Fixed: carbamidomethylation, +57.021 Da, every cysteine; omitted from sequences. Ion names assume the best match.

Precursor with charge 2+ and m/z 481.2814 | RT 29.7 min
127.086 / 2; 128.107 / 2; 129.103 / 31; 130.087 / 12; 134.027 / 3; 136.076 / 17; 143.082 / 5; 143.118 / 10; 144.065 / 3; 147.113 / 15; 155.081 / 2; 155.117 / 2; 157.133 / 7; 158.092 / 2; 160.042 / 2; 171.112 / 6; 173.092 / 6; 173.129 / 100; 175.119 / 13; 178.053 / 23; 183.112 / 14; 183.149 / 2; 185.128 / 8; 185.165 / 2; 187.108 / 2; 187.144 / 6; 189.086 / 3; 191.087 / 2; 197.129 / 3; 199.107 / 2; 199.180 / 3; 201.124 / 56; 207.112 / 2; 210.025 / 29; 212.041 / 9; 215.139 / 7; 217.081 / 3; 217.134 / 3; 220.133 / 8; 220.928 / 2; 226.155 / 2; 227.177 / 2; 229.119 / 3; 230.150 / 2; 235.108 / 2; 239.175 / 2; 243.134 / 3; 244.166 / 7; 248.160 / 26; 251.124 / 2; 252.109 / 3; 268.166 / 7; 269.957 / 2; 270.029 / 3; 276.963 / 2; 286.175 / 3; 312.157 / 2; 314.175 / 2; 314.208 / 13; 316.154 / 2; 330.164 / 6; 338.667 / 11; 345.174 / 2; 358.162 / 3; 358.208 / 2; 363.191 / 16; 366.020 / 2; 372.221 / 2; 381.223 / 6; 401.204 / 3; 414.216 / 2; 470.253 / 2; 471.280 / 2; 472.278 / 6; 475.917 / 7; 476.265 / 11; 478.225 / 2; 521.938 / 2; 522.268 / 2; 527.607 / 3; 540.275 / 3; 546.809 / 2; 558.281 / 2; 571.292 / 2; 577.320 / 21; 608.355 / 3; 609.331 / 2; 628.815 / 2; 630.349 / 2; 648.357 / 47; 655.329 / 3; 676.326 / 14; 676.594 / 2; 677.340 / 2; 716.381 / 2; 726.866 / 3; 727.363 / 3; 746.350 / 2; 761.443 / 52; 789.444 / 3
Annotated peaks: 147.113 [y1+] | 248.160 [y2+] | 363.191 [y3+] | 577.320 [y5+] | 648.357 [y6+] | 761.443 [y7+] | 381.223 [y7++] | 201.124 [b2+] | 314.208 [b3+] | 129.103 [y1-H2O+] | 130.087 [y1-NH3+] | 230.150 [y2-H2O+] | 345.174 [y3-H2O+] | 630.349 [y6-H2O+] | 372.221 [y7-H2O++] | 183.112 [b2-H2O+] | 173.129 [a2+] | 472.278 [parent-H2O++] | 155.081 [internal-AT-H2O] | 157.133 [internal-IA-CO] | 173.092 [internal-AT] | 185.128 [internal-IA] | 187.144 [internal-TI-CO] | 189.086 [internal-DT-CO] | 197.129 [internal-TI-H2O] | 199.180 [internal-LI-CO] | 215.139 [internal-TI] | 217.081 [internal-DT] | 227.177 [internal-LI] | 229.119 [internal-ID] | 268.166 [internal-IAT-H2O] | 286.175 [internal-IAT] | 312.157 [internal-TID-H2O] | 330.164 [internal-TID] | 401.204 [internal-ATID]
First choice: SLIATIDTK
Assignment confidence: high, 99%
Alternatives: none
Modifications: none; Cleavages seen: 6 of 8; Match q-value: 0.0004; Neutral mass: 960.548 Da

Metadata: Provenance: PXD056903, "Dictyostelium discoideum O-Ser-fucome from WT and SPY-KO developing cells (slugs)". The sample originates from Dictyostelium discoideum. Recorded for this sample: strain: AX3; genotype: wild type; treatment: immunoprecipitation with anti-O-Ser-fucose antibody; extract: anti-FOS immunoprecipitate. The sample was digested using trypsin. Spectra from Q Exactive Plus, fragmentation method HCD.